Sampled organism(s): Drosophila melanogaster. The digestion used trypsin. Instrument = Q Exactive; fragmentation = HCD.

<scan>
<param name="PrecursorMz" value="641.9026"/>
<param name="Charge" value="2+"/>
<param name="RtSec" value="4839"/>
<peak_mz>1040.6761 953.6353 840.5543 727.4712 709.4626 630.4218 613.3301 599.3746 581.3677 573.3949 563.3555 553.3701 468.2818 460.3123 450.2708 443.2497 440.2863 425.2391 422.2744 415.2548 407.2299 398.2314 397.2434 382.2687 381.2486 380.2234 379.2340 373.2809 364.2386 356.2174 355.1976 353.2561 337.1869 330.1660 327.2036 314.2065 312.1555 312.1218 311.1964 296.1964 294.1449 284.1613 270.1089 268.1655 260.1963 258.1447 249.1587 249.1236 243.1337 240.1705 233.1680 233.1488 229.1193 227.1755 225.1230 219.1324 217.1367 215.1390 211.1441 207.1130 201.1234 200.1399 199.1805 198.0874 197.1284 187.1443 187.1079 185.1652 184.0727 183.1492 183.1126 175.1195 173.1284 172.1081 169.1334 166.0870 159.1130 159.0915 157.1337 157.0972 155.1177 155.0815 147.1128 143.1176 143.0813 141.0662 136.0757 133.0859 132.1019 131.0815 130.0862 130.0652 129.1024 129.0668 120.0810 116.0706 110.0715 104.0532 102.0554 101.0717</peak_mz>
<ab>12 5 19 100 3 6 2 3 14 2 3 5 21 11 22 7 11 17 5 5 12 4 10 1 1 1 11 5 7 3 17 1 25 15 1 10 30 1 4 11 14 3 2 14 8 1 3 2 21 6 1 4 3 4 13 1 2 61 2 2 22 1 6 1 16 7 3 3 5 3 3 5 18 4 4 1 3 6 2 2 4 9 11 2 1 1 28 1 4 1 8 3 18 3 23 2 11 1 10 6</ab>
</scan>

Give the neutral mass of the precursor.
1281.791 Da. Working: subtract the proton mass 1.00728 from the m/z, then multiply by 2.

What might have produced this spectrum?
ELSLLPGISIIK
Match confidence: 99%

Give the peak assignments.
- 727.47: y7
- 215.14: a2
- 312.16: b3-H2O
- 201.12: int(LS)
- 468.28: int(PGISI)
- 243.13: b2
- 840.55: y8
- 173.13: int(LS-CO)
- 129.10: y1-H2O
- 355.20: int(PGIS)
- 425.24: b4-H2O
- 330.17: b3
- 268.17: int(LPG)
- 581.37: int(PGISII)
- 225.12: b2-H2O
- 1040.68: y10
- 147.11: y1
- 296.20: int(LSL-H2O)
- 460.31: y4
- 102.06: a1
- 314.21: int(LSL)
- 155.08: int(PG)
- 260.20: y2
- 130.09: y1-NH3
- 443.25: b4
- 364.24: y7²⁺
- 199.18: int(LL-CO)
- 630.42: y6
- 953.64: y9
- 373.28: y3
- 415.25: a4
- 227.18: int(LL)
- 183.15: int(LP-CO)
- 709.46: y7-H2O
- 183.11: int(LS-H2O)
- 573.39: y5
- 211.14: int(LP)
- 258.14: int(GIS)
- 381.25: int(LLPG)

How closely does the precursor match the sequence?
Computed m/z 641.9027, giving -0.1 ppm error.

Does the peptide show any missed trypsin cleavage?
No site was missed.

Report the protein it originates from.
Tumor-supressor protein (l(3)mbt, O76931), residues 565 to 576.